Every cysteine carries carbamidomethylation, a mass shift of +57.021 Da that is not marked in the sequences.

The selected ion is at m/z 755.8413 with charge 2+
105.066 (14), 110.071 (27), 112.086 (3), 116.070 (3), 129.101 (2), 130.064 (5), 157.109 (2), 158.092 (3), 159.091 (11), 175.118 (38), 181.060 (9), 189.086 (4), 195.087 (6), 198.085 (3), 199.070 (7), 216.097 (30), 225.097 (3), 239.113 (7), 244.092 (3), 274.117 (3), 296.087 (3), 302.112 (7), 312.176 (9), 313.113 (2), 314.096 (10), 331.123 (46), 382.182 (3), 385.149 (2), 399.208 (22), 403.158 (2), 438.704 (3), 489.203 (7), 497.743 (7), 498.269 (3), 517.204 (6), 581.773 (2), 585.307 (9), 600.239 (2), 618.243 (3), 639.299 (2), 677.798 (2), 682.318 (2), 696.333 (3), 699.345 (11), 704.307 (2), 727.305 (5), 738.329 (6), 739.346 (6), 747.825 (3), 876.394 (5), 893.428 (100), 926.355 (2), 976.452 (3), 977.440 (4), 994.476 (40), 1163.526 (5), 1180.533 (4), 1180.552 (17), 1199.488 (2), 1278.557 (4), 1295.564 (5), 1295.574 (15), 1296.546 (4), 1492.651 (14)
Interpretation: SQDWTHGNSVSHR (almost certain)
Mass error: -1.9 ppm; Cleavages seen: 9 of 12; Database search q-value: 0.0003; Neutral mass: 1509.668 Da; Stretches of unproven order: S1-Q2, H6-G7, S9-V10
Assigned peaks:
* 110.071 = Imm-H
* 112.086 = Imm-R-NH3
* 157.109 = y1-H2O
* 158.092 = y1-NH3
* 159.091 = Imm-W
* 175.118 = y1
* 195.087 = internal HG
* 198.085 = b2-H2O
* 199.070 = b2-NH3
* 216.097 = b2
* 225.097 = internal SH
* 239.113 = internal TH
* 244.092 = internal QD
* 274.117 = internal DW-CO
* 302.112 = internal DW
* 312.176 = y2
* 313.113 = b3-H2O
* 314.096 = b3-NH3
* 331.123 = b3
* 382.182 = y3-NH3
* 385.149 = internal DWT-H2O
* 399.208 = y3
* 403.158 = internal DWT
* 438.704 = y8-NH3(2+)
* 489.203 = a4
* 497.743 = y9(2+)
* 517.204 = b4
* 581.773 = y10-H2O(2+)
* 585.307 = y5
* 600.239 = b5-H2O
* 618.243 = b5
* 682.318 = y6-NH3
* 699.345 = y6
* 739.346 = y7-NH3
* 876.394 = y8-NH3
* 893.428 = y8
* 977.440 = y9-NH3
* 994.476 = y9
* 1163.526 = y10-NH3
* 1180.552 = y10
* 1278.557 = y11-NH3
* 1295.574 = y11

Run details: Peptides were generated by digestion with trypsin. MS used: Q Exactive. Note that fragments of known charge are reported as if singly charged.